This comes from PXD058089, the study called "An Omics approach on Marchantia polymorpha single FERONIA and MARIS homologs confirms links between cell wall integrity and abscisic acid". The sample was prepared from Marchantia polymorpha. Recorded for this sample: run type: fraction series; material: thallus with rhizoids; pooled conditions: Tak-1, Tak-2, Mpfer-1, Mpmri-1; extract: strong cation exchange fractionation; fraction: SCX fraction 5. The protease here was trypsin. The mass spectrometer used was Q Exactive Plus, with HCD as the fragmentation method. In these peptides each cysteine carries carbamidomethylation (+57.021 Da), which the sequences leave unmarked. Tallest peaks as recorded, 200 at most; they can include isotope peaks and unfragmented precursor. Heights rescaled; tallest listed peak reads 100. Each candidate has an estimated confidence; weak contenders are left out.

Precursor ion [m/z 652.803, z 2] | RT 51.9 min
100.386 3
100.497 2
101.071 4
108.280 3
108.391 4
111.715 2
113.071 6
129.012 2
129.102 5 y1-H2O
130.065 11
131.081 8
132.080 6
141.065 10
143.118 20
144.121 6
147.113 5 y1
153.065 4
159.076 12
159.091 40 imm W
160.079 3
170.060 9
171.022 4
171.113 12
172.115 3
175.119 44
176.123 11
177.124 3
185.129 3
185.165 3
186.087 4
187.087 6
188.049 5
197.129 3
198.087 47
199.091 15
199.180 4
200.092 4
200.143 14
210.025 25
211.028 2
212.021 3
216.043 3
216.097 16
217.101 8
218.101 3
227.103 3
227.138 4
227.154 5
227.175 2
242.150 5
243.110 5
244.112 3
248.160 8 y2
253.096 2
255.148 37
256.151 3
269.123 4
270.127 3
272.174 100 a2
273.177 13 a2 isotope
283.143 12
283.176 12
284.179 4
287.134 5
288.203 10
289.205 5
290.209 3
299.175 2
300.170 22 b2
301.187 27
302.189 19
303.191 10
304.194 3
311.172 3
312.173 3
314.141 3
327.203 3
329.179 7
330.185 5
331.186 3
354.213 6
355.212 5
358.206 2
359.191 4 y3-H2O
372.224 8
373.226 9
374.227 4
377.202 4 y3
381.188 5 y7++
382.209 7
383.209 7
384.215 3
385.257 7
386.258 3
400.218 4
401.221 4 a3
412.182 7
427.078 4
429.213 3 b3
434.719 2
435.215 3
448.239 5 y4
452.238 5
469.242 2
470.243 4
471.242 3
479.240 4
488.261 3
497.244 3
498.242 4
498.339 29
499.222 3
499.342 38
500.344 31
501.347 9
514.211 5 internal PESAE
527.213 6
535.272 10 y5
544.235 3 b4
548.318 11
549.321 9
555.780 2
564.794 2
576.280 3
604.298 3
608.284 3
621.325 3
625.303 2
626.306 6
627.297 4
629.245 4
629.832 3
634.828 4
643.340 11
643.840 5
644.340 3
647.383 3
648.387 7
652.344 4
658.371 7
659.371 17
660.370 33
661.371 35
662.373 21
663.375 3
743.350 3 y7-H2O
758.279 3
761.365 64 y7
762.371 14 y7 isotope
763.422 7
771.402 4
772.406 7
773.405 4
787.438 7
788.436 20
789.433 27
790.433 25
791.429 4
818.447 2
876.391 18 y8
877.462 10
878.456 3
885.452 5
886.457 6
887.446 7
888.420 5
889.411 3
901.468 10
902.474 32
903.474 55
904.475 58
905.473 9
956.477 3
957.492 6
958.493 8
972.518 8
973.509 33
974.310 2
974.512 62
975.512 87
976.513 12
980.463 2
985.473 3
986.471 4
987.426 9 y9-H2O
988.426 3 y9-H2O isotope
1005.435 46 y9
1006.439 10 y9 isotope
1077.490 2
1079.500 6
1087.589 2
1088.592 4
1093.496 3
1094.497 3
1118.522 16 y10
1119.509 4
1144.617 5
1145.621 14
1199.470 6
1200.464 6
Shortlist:
- WLEDPESAETK, probability 99%
Modifications: none; Molecular formula: C57H85N13O22; Share of listed intensity explained: 21%; Neutral mass: 1303.591 Da; Residues the ladder does not order: P5-E6